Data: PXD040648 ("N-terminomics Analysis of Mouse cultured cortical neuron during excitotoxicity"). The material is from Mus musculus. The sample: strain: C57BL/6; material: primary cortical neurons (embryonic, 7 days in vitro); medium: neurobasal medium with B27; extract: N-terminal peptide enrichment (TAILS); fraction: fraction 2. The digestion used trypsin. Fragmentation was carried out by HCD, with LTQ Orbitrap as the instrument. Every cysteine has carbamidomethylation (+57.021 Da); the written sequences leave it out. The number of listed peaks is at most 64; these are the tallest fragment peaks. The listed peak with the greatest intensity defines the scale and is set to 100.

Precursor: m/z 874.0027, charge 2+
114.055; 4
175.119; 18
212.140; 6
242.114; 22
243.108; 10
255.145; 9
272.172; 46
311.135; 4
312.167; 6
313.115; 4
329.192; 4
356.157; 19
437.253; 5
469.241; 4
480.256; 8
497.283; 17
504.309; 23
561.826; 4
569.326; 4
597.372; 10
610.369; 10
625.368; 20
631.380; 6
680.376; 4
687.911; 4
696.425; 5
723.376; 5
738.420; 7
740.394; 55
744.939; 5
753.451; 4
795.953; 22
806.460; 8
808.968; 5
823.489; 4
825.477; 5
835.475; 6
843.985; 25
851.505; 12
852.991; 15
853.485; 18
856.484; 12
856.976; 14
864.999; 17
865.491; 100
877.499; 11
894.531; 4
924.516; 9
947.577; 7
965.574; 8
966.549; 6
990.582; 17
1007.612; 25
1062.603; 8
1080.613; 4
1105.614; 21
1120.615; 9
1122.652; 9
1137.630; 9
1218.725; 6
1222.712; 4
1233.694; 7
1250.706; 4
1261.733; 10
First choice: AQNLK(but)DLAGRLPAGPR (strong)
Mods: butyrylation on K5 | Elemental formula: C76H131N25O22 | Monoisotopic mass: 1745.9901 Da | Precursor error: +0.5 ppm | Bonds covered: 9 of 15 | Protein's organism: Mus musculus | Measured neutral mass: 1745.991 Da
Fragment annotation:
175.12,y1
243.11,int QN
255.15,y2-NH3
272.17,y2
312.17,y3-NH3
329.19,y3
480.26,y5-NH3
497.28,y5
504.31,y10 2+
561.83,y11 2+
569.33,b10 2+
597.37,a5
610.37,y6
625.37,b5
723.38,b6-NH3
738.42,b14 2+
740.39,b6
806.46,y8-NH3
823.49,y8
825.48,a7
835.48,b7-H2O
853.49,b7
865.00,prec-H2O 2+
865.49,prec-NH3 2+
877.50,y9-NH3
894.53,y9
924.52,b8
990.58,y10-NH3
1007.61,y10
1105.61,y11-NH3
1120.62,b10-NH3
1137.63,b10
1233.69,b11-NH3